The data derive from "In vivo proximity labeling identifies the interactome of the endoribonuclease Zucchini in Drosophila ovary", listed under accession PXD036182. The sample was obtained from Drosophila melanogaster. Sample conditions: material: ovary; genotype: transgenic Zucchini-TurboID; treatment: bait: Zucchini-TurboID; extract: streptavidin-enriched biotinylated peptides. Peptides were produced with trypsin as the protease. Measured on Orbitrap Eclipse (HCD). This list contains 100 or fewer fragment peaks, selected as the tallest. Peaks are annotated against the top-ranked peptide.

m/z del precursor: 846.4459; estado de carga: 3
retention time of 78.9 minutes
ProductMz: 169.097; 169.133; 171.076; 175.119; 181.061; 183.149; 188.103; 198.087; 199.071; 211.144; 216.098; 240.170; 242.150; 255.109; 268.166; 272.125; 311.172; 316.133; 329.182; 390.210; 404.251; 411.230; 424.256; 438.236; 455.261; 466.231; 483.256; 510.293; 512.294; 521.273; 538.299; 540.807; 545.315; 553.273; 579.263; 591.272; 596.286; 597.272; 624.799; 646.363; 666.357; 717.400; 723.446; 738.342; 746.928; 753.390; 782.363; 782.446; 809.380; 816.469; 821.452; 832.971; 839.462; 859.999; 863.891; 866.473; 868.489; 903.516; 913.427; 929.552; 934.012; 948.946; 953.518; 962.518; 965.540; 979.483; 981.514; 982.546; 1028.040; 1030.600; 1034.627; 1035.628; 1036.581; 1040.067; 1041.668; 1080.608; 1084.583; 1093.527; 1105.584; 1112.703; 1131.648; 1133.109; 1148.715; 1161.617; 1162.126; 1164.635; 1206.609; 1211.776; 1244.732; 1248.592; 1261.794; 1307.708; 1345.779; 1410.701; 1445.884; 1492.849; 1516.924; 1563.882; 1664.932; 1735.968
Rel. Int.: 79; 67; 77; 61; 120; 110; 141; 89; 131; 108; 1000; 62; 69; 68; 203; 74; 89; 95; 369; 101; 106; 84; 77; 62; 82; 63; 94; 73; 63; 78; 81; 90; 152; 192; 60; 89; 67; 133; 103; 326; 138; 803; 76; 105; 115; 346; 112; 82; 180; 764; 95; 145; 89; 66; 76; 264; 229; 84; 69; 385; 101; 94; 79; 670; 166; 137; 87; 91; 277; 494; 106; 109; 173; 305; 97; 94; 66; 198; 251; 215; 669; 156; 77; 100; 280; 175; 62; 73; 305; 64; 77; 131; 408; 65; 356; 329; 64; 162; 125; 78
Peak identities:
- 545.315: y5
- 646.363: y6
- 717.400: y7
- 816.469: y8
- 929.552: y9
- 1030.600: y10
- 1131.648: y11
- 1244.732: y12
- 1345.779: y13
- 1492.849: y14
- 746.928: y14++
- 1563.882: y15
- 782.446: y15++
- 1664.932: y16
- 832.971: y16++
- 1735.968: y17
- 868.489: y17++
- 934.012: y18++
- 962.518: y19++
- 1028.040: y20++
- 1084.583: y21++
- 1133.109: y22++
- 1161.617: y23++
- 216.098: b2
- 483.256: b5
- 953.518: y19-H2O++
- 198.087: b2-H2O
- 199.071: b2-NH3
- 255.109: b3-H2O
- 466.231: b5-NH3
- 596.286: b6-H2O
- 597.272: b6-NH3
- 188.103: a2
- 455.261: a5
- 183.149: internal PL-CO
- 211.144: internal PL
- 268.166: internal GPL
Top hit: NTGPLMGMATAFTLTTLVATNARGK
Confidence: firm, 99%
Modifications: none
Precursor error: +0.7 ppm
Protein match: NADH dehydrogenase [ubiquinone] 1 alpha subcomplex subunit 11 (ND-B14.7, Q7JYH3)
Taxon: Drosophila melanogaster
Measured neutral mass: 2536.316 Da
Stretches of unproven order: N1-T2, N21-K25